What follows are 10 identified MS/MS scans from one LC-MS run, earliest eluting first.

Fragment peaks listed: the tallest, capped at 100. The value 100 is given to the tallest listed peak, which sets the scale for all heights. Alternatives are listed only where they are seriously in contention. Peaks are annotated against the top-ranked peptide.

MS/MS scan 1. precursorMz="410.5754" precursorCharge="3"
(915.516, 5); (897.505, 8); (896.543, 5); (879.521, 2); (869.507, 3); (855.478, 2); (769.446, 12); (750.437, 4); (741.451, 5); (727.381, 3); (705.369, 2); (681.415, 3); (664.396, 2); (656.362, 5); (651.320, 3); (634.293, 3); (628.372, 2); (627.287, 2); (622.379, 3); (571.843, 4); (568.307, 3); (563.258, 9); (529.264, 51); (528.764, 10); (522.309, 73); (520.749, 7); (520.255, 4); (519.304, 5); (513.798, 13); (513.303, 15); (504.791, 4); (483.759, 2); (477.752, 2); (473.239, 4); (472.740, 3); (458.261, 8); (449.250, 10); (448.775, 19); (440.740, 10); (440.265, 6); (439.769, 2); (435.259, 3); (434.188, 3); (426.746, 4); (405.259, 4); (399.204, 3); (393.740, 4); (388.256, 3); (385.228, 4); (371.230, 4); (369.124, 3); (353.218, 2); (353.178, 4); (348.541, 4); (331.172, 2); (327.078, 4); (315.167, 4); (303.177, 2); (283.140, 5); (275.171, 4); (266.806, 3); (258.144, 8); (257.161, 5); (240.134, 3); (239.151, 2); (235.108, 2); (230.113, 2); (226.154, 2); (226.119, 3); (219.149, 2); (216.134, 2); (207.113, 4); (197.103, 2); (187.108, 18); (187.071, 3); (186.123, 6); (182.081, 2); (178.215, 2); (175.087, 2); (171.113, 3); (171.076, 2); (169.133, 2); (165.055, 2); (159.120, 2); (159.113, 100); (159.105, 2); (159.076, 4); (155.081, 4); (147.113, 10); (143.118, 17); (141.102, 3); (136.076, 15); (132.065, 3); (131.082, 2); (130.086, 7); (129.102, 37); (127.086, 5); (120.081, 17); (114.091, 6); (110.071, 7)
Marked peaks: 147.113 is y1, 275.171 is y2, 388.256 is y3, 681.415 is y5, 405.259 is y6^2+, 896.543 is y7, 448.775 is y7^2+, 522.309 is y8^2+, 348.541 is y8^3+, 571.843 is y9^2+, 187.108 is b2, 129.102 is y1-H2O, 130.086 is y1-NH3, 257.161 is y2-H2O, 258.144 is y2-NH3, 371.230 is y3-NH3, 879.521 is y7-NH3, 439.769 is y7-H2O^2+, 440.265 is y7-NH3^2+, 513.303 is y8-H2O^2+, 513.798 is y8-NH3^2+, 159.113 is a2, 207.113 is internal-FS-CO, 216.134 is internal-SK, 235.108 is internal-FS, 519.304 is internal-FSKR, 110.071 is H immonium, 120.081 is F immonium
First choice: SVFSKRHLQK (99%)
Modifications: none

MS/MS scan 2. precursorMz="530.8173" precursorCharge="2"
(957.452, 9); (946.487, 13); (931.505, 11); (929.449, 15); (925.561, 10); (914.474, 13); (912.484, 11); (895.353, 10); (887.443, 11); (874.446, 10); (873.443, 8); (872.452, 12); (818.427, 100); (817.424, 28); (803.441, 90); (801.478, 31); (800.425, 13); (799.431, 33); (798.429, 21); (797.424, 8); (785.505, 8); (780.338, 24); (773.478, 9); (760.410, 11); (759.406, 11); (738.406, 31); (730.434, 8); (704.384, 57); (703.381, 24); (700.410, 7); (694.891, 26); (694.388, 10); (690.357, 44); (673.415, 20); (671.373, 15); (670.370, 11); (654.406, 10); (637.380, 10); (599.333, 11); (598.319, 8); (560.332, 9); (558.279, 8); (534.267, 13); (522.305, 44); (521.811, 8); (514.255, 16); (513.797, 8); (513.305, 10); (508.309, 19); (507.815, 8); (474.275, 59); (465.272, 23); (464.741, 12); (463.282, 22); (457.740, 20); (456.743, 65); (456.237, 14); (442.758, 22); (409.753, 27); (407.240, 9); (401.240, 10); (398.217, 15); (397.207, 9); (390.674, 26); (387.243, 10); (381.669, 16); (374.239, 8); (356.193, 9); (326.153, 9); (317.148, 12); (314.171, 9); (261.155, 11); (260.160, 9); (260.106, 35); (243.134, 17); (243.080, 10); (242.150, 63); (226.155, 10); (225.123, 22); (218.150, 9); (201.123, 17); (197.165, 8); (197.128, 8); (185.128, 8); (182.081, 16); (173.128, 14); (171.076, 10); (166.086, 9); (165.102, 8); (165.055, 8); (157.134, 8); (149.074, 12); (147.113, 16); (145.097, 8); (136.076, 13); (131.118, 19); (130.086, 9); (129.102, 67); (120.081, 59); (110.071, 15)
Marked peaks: 260.160 is y2, 785.505 is y7, 560.332 is b4, 673.415 is b5, 730.434 is b6, 801.478 is b7, 401.240 is b7^2+, 465.272 is b8^2+, 243.134 is y2-NH3, 314.171 is y3-NH3, 773.478 is a7, 521.811 is prec-H2O^2+, 522.305 is prec-NH3^2+, 120.081 is F immonium
First choice: FQRKLGAQL (90%)
Modifications: none
Probable co-eluting peptide: IQNPTMINK/2 at m/z 529.79, with 147.113 is y1, 242.150 is b2, 261.155 is y2, 356.193 is b3, 374.239 is y3, 703.381 is y6, 817.424 is y7

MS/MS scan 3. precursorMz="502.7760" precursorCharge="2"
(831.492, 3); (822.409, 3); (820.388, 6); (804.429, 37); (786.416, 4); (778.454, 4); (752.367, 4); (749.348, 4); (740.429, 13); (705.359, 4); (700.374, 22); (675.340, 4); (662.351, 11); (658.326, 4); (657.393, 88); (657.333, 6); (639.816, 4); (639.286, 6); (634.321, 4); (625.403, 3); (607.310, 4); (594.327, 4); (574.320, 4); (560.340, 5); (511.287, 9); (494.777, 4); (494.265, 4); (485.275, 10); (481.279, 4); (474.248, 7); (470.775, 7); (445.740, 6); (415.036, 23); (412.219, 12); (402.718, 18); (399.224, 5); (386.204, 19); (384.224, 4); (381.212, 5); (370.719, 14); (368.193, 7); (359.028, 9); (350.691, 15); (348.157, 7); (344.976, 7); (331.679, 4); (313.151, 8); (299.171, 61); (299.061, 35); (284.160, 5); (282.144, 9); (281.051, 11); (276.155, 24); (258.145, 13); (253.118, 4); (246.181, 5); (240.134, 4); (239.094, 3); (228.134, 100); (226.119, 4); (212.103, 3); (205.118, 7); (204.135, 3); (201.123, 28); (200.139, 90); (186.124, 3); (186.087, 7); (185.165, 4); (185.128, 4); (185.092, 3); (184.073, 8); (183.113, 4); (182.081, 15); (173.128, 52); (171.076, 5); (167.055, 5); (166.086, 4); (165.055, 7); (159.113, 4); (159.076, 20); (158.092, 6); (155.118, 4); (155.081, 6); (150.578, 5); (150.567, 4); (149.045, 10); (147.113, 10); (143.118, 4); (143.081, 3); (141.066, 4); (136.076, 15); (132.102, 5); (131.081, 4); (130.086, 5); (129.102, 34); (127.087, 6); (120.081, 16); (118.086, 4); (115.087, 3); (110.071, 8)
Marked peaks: 147.113 is y1, 246.181 is y2, 560.340 is y5, 657.393 is y6, 804.429 is y7, 402.718 is y7^2+, 201.123 is b2, 348.157 is b3, 129.102 is y1-H2O, 130.086 is y1-NH3, 740.429 is y7-CH4SO, 786.416 is y7-H2O, 370.719 is y7-CH4SO^2+, 183.113 is b2-H2O, 284.160 is b3-CH4SO, 381.212 is b4-CH4SO, 173.128 is a2, 470.775 is prec-CH4SO^2+, 494.265 is prec-NH3^2+, 313.151 is internal-PSQ, 412.219 is internal-PSQV, 511.287 is internal-PSQVV
First choice: SLM[+15.9949]PSQVVK (99%)
Modifications: oxidation on M3

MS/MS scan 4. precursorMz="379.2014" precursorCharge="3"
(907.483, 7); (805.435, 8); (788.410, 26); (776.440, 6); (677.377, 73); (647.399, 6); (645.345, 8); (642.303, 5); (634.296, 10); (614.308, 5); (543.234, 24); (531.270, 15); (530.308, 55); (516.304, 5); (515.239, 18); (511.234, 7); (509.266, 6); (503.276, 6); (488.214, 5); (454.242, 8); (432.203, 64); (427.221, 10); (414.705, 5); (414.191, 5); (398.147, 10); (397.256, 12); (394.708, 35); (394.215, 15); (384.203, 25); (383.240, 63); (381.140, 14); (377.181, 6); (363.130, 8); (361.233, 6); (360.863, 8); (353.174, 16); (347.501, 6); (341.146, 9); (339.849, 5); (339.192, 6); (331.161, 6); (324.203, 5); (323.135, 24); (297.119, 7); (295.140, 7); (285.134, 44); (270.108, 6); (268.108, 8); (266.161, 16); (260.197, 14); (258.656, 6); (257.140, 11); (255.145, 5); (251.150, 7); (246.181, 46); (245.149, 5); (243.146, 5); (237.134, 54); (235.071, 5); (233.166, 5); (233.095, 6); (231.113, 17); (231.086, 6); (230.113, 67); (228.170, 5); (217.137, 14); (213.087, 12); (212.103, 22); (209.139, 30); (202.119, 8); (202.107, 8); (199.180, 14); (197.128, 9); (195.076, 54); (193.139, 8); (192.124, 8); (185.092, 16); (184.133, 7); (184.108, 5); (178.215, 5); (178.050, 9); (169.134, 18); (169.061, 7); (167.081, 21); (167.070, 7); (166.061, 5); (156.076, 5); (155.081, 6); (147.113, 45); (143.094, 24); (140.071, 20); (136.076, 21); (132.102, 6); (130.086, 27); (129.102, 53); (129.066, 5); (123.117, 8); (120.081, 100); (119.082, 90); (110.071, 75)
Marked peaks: 147.113 is y1, 246.181 is y2, 383.240 is y3, 192.124 is y3^2+, 530.308 is y4, 677.377 is y5, 339.192 is y5^2+, 805.435 is y6, 230.113 is b2, 331.161 is b3, 129.102 is y1-H2O, 130.086 is y1-NH3, 228.170 is y2-H2O, 788.410 is y6-NH3, 394.708 is y6-NH3^2+, 509.266 is y8-NH3^2+, 212.103 is b2-H2O, 213.087 is b2-NH3, 202.119 is a2, 377.181 is internal-TQF, 384.203 is internal-FHV, 432.203 is internal-FFH, 531.270 is internal-FFHV, 110.071 is H immonium, 120.081 is F immonium
First choice: TQTQFFHVK (99%)
Modifications: none
Probable co-eluting peptide: ILMEHIHKL/3 at m/z 378.55, with 132.102 is y1, 260.197 is y2, 397.256 is y3, 647.399 is y5, 776.440 is y6, 907.483 is y7

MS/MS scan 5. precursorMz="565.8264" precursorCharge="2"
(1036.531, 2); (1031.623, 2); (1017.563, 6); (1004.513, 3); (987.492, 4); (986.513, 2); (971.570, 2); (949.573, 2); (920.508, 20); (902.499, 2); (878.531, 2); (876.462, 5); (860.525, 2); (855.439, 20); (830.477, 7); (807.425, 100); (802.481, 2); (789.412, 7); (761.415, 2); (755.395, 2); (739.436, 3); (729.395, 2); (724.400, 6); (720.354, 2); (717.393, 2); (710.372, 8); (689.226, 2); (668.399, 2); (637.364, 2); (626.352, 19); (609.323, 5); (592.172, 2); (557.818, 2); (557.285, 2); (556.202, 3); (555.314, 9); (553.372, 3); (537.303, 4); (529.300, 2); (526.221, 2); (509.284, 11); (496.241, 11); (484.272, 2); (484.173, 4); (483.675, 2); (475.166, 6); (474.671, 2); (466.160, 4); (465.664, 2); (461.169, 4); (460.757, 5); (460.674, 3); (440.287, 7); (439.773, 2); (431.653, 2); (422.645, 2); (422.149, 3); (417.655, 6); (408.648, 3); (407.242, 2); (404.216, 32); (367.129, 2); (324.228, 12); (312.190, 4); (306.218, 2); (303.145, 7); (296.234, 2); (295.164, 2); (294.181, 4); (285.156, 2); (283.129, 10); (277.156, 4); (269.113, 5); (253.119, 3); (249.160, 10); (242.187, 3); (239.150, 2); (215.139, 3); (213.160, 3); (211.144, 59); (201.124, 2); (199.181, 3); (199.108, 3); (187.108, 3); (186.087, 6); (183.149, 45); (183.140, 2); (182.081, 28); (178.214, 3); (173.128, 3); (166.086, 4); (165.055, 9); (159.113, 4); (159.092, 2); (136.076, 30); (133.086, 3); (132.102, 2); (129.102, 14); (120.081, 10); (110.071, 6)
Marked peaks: 182.081 is y1, 253.119 is y2, 496.241 is y4, 609.323 is y5, 710.372 is y6, 807.425 is y7, 404.216 is y7^2+, 920.508 is y8, 460.757 is y8^2+, 1017.563 is y9, 509.284 is y9^2+, 211.144 is b2, 324.228 is b3, 878.531 is b8, 439.773 is b8^2+, 949.573 is b9, 789.412 is y7-H2O, 902.499 is y8-H2O, 306.218 is b3-H2O, 860.525 is b8-H2O, 183.149 is a2, 296.234 is a3, 199.108 is internal-PT, 215.139 is internal-TI, 242.187 is internal-IK, 294.181 is internal-LPT-H2O, 312.190 is internal-LPT, 440.287 is internal-PTIK, 555.314 is internal-PTIKD, 626.352 is internal-PTIKDA, 136.076 is Y immonium
First choice: LPLPTIKDAY (99%)
Modifications: none
Probable co-eluting peptide: KQFAEILHF/2 at m/z 566.81, with 166.086 is y1, 303.145 is y2, 717.393 is b6, 729.395 is y6, 830.477 is b7, 876.462 is y7, 1004.513 is y8

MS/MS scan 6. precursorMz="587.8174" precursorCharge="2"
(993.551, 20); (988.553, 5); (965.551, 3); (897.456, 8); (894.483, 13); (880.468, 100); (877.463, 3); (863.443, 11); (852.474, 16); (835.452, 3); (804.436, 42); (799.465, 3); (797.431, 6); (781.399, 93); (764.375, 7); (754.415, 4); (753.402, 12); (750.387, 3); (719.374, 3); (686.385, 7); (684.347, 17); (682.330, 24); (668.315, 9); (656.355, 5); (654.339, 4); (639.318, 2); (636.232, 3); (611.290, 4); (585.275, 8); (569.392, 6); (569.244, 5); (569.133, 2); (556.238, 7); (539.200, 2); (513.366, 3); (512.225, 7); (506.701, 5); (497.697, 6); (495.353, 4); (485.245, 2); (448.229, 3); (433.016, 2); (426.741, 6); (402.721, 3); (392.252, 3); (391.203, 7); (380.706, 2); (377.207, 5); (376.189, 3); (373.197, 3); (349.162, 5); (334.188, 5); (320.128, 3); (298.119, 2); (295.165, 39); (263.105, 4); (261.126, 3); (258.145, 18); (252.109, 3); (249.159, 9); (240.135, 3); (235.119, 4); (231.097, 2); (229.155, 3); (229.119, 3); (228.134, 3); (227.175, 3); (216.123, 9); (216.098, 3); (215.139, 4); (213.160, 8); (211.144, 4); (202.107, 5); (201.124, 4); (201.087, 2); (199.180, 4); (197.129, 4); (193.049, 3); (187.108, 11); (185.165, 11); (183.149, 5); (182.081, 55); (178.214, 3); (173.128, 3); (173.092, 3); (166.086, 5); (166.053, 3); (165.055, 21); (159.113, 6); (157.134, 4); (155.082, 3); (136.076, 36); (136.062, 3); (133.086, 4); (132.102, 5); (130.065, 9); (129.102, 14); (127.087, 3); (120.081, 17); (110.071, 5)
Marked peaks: 182.081 is y1, 295.165 is y2, 197.129 is b2, 334.188 is b3, 448.229 is b4, 611.290 is b5, 668.315 is b6, 781.399 is b7, 391.203 is b7^2+, 880.468 is b8, 993.551 is b9, 764.375 is b7-NH3, 863.443 is b8-NH3, 753.402 is a7, 852.474 is a8, 965.551 is a9, 185.165 is internal-LV-CO, 213.160 is internal-LV, 235.119 is internal-PH, 252.109 is internal-HN, 349.162 is internal-PHN, 512.225 is internal-PHNY, 569.244 is internal-PHNYG, 682.330 is internal-PHNYGL, 110.071 is H immonium, 136.076 is Y immonium
First choice: VPHNYGLVLY (99%)
Modifications: none

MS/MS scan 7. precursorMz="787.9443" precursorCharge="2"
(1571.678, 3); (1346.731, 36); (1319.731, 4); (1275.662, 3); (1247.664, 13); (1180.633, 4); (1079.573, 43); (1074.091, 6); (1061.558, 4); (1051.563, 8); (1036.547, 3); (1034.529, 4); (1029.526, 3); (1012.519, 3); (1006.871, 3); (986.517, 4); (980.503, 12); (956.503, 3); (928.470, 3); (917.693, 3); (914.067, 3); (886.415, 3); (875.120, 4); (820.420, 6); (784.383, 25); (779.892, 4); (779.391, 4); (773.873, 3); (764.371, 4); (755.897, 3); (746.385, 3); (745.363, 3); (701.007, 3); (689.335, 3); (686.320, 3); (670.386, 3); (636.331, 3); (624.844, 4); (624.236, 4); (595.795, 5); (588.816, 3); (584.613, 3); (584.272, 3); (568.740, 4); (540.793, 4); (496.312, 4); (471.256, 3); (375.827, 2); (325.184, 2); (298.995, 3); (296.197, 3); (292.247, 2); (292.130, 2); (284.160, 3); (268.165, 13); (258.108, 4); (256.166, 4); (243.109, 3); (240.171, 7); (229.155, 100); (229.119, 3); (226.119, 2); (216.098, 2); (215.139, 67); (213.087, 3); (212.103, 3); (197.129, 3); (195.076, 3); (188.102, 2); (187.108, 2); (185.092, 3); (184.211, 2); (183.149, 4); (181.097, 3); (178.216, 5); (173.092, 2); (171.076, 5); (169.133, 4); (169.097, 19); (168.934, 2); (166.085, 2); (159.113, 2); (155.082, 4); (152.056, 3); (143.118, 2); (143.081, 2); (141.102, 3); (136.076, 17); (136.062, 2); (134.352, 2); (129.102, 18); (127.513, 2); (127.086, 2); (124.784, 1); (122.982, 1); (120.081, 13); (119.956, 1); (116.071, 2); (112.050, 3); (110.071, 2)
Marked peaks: 229.155 is y2, 496.312 is y5, 471.256 is b5, 784.383 is b8, 980.503 is b10, 1079.573 is b11, 588.816 is b12^2+, 1247.664 is b13, 1346.731 is b14, 1061.558 is b11-H2O, 268.165 is internal-VPA, 296.197 is internal-PVV
First choice: KASPSPTDPVVPAVPI (90%)
Modifications: none

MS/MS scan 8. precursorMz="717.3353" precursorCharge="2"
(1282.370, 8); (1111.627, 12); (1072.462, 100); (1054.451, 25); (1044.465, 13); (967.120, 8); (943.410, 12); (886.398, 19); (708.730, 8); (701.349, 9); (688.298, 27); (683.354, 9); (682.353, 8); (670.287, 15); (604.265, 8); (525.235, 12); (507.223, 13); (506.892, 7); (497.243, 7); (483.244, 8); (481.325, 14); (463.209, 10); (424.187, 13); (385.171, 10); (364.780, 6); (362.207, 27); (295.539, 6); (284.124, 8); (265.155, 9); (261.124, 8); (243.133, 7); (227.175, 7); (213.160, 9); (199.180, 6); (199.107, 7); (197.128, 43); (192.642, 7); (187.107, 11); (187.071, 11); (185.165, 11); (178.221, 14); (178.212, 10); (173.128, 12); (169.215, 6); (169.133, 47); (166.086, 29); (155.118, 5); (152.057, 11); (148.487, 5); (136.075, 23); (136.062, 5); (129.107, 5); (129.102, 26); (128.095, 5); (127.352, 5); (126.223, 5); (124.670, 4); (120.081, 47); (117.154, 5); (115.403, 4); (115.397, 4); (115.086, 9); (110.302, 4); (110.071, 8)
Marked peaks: 166.086 is y1, 265.155 is y2, 362.207 is y3, 261.124 is b2, 424.187 is b3, 688.298 is b5, 886.398 is b7, 1072.462 is b9, 670.287 is b5-H2O, 1054.451 is b9-H2O, 1044.465 is a9, 169.133 is internal-PV-CO, 187.071 is internal-GE, 197.128 is internal-PV, 199.107 is internal-TP, 284.124 is internal-GEP, 385.171 is internal-PTGE, 525.235 is internal-PYYT, 120.081 is F immonium, 136.075 is Y immonium
First choice: YPYYTPTGEPVF (95%)
Modifications: none

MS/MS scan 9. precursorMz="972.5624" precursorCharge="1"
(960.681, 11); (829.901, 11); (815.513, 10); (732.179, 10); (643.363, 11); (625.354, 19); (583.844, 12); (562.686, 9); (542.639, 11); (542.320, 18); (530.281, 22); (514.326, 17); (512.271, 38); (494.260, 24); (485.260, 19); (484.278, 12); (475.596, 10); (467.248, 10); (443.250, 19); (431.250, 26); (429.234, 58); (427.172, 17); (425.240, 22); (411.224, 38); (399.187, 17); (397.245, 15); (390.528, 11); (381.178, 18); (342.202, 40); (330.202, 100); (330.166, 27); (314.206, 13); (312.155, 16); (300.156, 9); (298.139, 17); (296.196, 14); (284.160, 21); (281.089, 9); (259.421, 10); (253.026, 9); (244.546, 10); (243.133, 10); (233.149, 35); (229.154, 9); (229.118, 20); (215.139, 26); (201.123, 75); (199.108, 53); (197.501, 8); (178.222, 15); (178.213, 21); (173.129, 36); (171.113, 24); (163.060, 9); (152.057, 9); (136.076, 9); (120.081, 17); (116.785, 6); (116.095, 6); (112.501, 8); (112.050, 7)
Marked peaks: 233.149 is y2, 330.202 is y3, 431.250 is y4, 201.123 is b2, 314.206 is b3, 429.234 is b4, 542.320 is b5, 643.363 is b6, 215.139 is y2-H2O, 411.224 is b4-H2O, 625.354 is b6-H2O, 173.129 is a2, 514.326 is a5, 300.156 is internal-TPT, 312.155 is internal-DLT-H2O, 330.166 is internal-DLT, 342.202 is internal-LLD, 443.250 is internal-LDLT
First choice: SLLDLTPTI (98%)
Modifications: none

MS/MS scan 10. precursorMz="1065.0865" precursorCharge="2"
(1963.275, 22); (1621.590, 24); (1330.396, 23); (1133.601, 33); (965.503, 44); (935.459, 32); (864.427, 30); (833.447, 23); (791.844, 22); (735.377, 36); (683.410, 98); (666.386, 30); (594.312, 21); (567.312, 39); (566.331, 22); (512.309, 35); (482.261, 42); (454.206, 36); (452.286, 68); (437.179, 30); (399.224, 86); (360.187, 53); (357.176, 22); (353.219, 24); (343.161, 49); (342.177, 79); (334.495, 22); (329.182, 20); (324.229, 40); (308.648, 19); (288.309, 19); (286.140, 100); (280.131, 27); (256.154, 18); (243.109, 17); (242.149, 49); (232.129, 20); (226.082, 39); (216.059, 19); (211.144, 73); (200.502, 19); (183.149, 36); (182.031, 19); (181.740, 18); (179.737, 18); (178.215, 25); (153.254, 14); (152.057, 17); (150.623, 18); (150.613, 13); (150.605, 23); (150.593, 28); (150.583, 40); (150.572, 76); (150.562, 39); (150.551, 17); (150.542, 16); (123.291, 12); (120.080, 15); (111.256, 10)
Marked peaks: 232.129 is y2, 360.187 is y3, 683.410 is y6, 286.140 is b3, 399.224 is b4, 512.309 is b5, 965.503 is b11, 1133.601 is b13, 342.177 is y3-H2O, 343.161 is y3-NH3, 666.386 is y6-NH3, 833.447 is b10-H2O, 242.149 is internal-IAG, 324.229 is internal-PLI, 353.219 is internal-PALA, 452.286 is internal-PLIQ, 482.261 is internal-PALAE, 566.331 is internal-PLIQN
First choice: DGILIAGGPGNPALAEPLIQNV (90%)
Modifications: none

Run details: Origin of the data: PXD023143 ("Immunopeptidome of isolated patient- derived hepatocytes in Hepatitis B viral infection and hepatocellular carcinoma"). The biological material was derived from Homo sapiens. Sample details: extract: HLA-I bound peptides (immunoprecipitation). The peptides under study were measured in the absence of a protease digestion step. Data were collected with HCD fragmentation on Orbitrap Fusion Lumos.